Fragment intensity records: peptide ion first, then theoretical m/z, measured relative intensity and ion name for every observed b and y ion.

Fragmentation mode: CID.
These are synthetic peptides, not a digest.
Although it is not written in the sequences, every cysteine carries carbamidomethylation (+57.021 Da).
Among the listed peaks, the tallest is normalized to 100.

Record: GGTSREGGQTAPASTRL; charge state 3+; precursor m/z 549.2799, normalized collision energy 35
195.13;1 y3++
216.10;1 b3
230.12;1 b5++
238.65;1 y4++
274.16;1 y5++
288.20;1 y2
303.13;1 b4
322.69;37 y6++
323.15;37 b7++
358.21;3 y7++
389.25;2 y3
408.73;1 y8++
415.69;2 b9++
459.23;1 b5
466.22;4 b10++
472.76;1 y9++
476.28;7 y4
501.73;77 b11++
529.78;2 y11++
547.32;1 y5
585.78;2 b13++
588.27;1 b6
594.30;1 y12++
629.29;3 b14++
644.37;100 y6
645.30;35 b7
672.35;1 y13++
679.82;1 b15++
702.32;1 b8
715.41;4 y7
757.87;4 b16++
766.39;1 y15++
816.46;2 y8
830.38;2 b9
931.42;2 b10
944.52;1 y9
1001.54;1 y10
1002.46;11 b11

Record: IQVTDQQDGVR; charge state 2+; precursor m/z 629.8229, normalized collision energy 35
242.15;36 b2
274.19;1 y2
331.21;8 y3
341.22;18 b3
409.19;1 y7++
442.27;5 b4
446.24;8 y4
459.72;1 y8++
509.25;6 y9++
557.29;8 b5
573.28;8 y10++
574.29;9 y5
685.35;4 b6
702.35;15 y6
813.41;4 b7
817.38;20 y7
918.43;68 y8
928.44;6 b8
985.46;1 b9
1017.50;100 y9
1084.53;8 b10
1145.55;1 y10

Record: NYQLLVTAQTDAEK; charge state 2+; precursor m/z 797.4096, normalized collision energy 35
276.16;1 y2
278.11;2 b2
347.19;3 y3
406.17;12 b3
462.22;11 y4
519.26;18 b4
538.29;1 y10++
563.27;14 y5
632.34;26 b5
658.86;5 y12++
691.33;26 y6
731.41;44 b6
740.39;5 y13++
762.36;42 y7
832.46;16 b7
863.41;100 y8
903.49;9 b8
962.48;63 y9
1031.55;5 b9
1075.56;35 y10
1132.60;10 b10
1188.65;15 y11
1247.63;4 b11
1316.71;6 y12
1318.66;9 b12
1447.71;8 b13

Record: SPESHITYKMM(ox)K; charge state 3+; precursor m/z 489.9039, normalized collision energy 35
147.11;1 y1
185.09;10 b2
213.10;1 y3++
269.62;1 b5++
277.15;1 y4++
294.15;1 y2
314.13;5 b3
326.16;3 b6++
358.68;4 y5++
401.17;4 b4
409.20;10 y6++
425.19;7 y3
458.21;3 b8++
465.74;9 y7++
522.26;1 b9++
534.27;11 y8++
538.23;9 b5
553.28;5 y4
577.79;51 y9++
587.78;1 b10++
642.31;100 y10++
651.31;4 b6
661.30;9 b11++
690.84;23 y11++
716.35;9 y5
752.36;2 b7
817.39;12 y6
915.42;1 b8
930.48;2 y7
1043.52;1 b9
1067.54;1 y8
1174.56;1 b10

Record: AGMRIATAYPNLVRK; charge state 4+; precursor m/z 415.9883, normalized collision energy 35
129.07;3 b2
147.11;1 y1
152.11;1 y2++
172.46;1 y4+++
208.61;1 b4++
258.19;1 y4++
260.11;1 b3
265.15;1 b5++
297.18;1 y7+++
303.21;1 y2
315.21;1 y5++
320.86;1 y8+++
378.22;4 y10+++
386.71;1 b8++
416.21;1 b4
445.27;7 y7++
467.95;6 y12+++
468.24;6 b9++
480.78;17 y8++
515.37;2 y4
516.77;2 b10++
529.29;6 b5
531.31;100 y9++
566.83;6 y10++
573.79;1 b11++
600.33;2 b6
623.37;1 y11++
629.41;1 y5
630.33;1 b12++
701.38;1 b7
701.42;1 y12++
726.46;2 y6
772.41;1 b8
889.53;1 y7
935.48;1 b9
960.56;1 y8
1061.61;1 y9
1132.65;1 y10

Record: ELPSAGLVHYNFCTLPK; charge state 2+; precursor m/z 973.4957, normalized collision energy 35
340.19;1 b3
357.25;1 y3
427.22;1 b4
452.75;1 b9++
458.30;2 y4
498.26;1 b5
534.28;1 b10++
555.28;1 b6
590.28;2 y9++
591.30;1 b11++
618.33;3 y5
664.84;1 b12++
668.36;4 b7
724.87;4 y12++
744.85;1 b13++
760.39;5 y13++
765.40;3 y6
767.43;6 b8
795.37;4 b14++
803.91;1 y14++
852.43;100 y15++
879.44;8 y7
900.44;4 b16++
904.49;9 b9
908.97;5 y16++
1042.50;16 y8
1067.55;4 b10
1179.56;34 y9
1181.59;3 b11
1278.63;17 y10
1328.66;2 b12
1391.71;3 y11
1448.74;8 y12
1488.69;1 b13
1519.77;1 y13
1589.74;2 b14
1606.80;1 y14
1702.83;14 b15
1703.86;13 y15
1799.88;2 b16

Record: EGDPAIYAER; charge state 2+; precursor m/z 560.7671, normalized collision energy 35
175.12;1 y1
187.07;1 b2
302.10;4 b3
304.16;6 y2
375.20;24 y3
399.15;1 b4
410.22;18 y7++
467.74;3 y8++
470.19;2 b5
496.25;1 y9++
538.26;100 y4
583.27;12 b6
651.35;16 y5
722.38;3 y6
746.34;3 b7
817.37;1 b8
819.44;22 y7
934.46;2 y8
946.42;1 b9
991.48;1 y9

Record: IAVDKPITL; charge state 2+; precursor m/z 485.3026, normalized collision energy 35
185.13;35 b2
233.15;11 y2
284.20;10 b3
286.19;1 y5++
346.23;1 y3
369.23;1 b7++
393.24;19 y7++
399.22;6 b4
419.76;25 b8++
428.76;5 y8++
443.29;5 y4
527.32;3 b5
571.38;6 y5
624.37;1 b6
686.41;33 y6
737.46;17 b7
785.48;100 y7
838.50;21 b8
856.51;9 y8

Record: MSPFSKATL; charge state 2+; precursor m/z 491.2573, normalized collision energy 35
219.08;6 b2
233.15;1 y2
260.16;1 y5++
304.19;1 y3
316.13;1 b3
339.67;1 b6++
375.19;1 b7++
382.22;100 y7++
425.71;6 b8++
425.74;6 y8++
432.28;1 y4
463.20;1 b4
519.31;2 y5
550.23;1 b5
666.38;1 y6
678.33;1 b6
749.37;1 b7
763.43;19 y7
850.41;4 b8
850.47;4 y8

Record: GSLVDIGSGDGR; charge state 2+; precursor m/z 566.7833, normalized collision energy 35
175.12;1 y1
232.14;6 y2
258.14;10 b3
331.17;1 y7++
347.17;4 y3
357.21;19 b4
404.19;18 y4
438.21;4 y9++
472.24;13 b5
491.22;26 y5
494.76;13 y10++
538.27;1 y11++
548.24;100 y6
585.32;46 b6
642.35;15 b7
661.33;24 y7
729.38;13 b8
776.35;71 y8
786.40;3 b9
875.42;19 y9
901.43;6 b10
958.45;1 b11
988.51;1 y10

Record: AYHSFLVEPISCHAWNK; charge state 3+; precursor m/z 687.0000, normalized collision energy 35
224.12;1 y3++
230.10;3 b4++
235.11;5 b2
261.16;18 y2
328.17;6 y5++
360.18;10 b6++
372.17;26 b3
408.18;7 y6++
447.24;15 y3
451.70;14 y7++
459.20;31 b4
474.23;14 b8++
508.24;10 y8++
518.27;17 y4
522.76;20 b9++
556.77;99 y9++
579.30;10 b10++
606.27;12 b5
621.29;26 y10++
622.82;27 b11++
655.33;46 y5
719.35;33 b6
727.37;29 y12++
771.36;6 b13++
800.90;34 y13++
806.88;16 b14++
815.36;20 y6
818.42;49 b7
844.42;100 y14++
899.92;18 b15++
902.39;57 y7
947.46;55 b8
956.94;15 b16++
994.48;2 y16++
1015.48;13 y8
1044.51;2 b9
1112.53;47 y9
1157.60;4 b10
1241.57;8 y10
1244.63;5 b11
1340.64;3 y11
1404.66;1 b12
1453.73;1 y12
1541.72;1 b13

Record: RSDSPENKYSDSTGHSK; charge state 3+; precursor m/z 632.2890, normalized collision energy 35
180.09;1 b3++
214.62;1 y4++
234.14;8 y2
244.14;2 b2
265.14;1 y5++
272.13;1 b5++
308.66;1 y6++
359.17;41 b3
366.17;1 y7++
371.20;3 y3
428.23;8 y4
446.20;32 b4
457.72;4 b8++
491.22;21 y9++
529.27;6 y5
539.25;41 b9++
543.25;1 b5
555.26;18 y10++
612.29;61 y11++
616.30;49 y6
640.28;8 b11++
672.29;91 b6
676.81;1 y12++
683.80;2 b12++
725.33;6 y13++
731.33;25 y7
734.32;1 b13++
762.83;3 b14++
768.85;30 y14++
786.34;47 b7
818.36;100 y8
826.36;2 y15++
831.36;47 b15++
869.88;4 y16++
874.88;24 b16++
914.43;47 b8
981.43;74 y9
1077.50;1 b9
1109.52;2 y10
1164.53;1 b10
1223.57;1 y11
1279.55;1 b11
1352.61;1 y12
1524.66;1 b14

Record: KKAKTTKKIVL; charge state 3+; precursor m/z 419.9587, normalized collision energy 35
129.10;8 b2++
132.10;2 y1
228.67;2 b4++
231.17;2 y2
257.20;1 b2
279.19;1 b5++
300.73;1 y5++
328.23;2 b3
329.72;2 b6++
344.25;4 y3
351.25;2 y6++
401.77;17 y7++
456.33;5 b4
457.81;1 b8++
465.82;1 y8++
472.35;1 y4
501.34;8 y9++
514.35;4 b9++
557.38;9 b5
563.89;13 b10++
565.39;100 y10++
600.44;1 y5
658.42;1 b6
701.49;2 y6
786.52;1 b7
802.54;1 y7
930.63;1 y8
1001.67;1 y9

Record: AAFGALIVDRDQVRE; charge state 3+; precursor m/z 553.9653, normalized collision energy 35
202.12;1 y3++
266.15;1 y4++
290.15;3 b3
304.16;1 y2
323.66;1 y5++
347.17;2 b4
401.71;2 y6++
403.23;1 y3
418.21;5 b5
459.23;7 y7++
508.76;23 y8++
531.29;7 y4
531.29;7 b6
565.30;20 y9++
565.30;20 b11++
621.84;19 y10++
629.33;1 b12++
644.38;4 b7
646.32;2 y5
657.36;11 y11++
678.87;1 b13++
685.87;41 y12++
743.45;2 b8
759.41;100 y13++
794.93;3 y14++
802.42;1 y6
858.47;1 b9
917.44;1 y7
1014.57;1 b10
1016.51;1 y8
1129.60;1 y9
1129.60;1 b11
1242.68;1 y10
1257.66;1 b12